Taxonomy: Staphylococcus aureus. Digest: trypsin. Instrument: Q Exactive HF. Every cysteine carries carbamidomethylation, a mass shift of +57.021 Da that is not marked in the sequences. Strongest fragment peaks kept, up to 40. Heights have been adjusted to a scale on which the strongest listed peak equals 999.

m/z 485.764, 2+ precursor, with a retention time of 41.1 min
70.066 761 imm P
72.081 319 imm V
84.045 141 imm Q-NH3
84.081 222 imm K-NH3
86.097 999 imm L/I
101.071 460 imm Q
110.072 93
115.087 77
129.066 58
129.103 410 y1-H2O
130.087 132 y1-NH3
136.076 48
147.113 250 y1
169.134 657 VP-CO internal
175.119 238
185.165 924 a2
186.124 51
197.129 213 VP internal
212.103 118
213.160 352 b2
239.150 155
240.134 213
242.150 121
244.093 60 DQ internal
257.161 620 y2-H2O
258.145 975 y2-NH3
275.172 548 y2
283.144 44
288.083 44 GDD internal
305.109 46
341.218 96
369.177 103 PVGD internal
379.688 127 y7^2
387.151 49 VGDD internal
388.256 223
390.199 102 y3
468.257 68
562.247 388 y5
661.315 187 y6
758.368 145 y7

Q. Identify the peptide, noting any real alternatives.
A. IVPVGDDQK
ID confidence: confident, 99%
Other candidates: none in contention

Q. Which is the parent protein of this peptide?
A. Tryptophan--tRNA ligase (trpS, P67592), residues 141 to 149.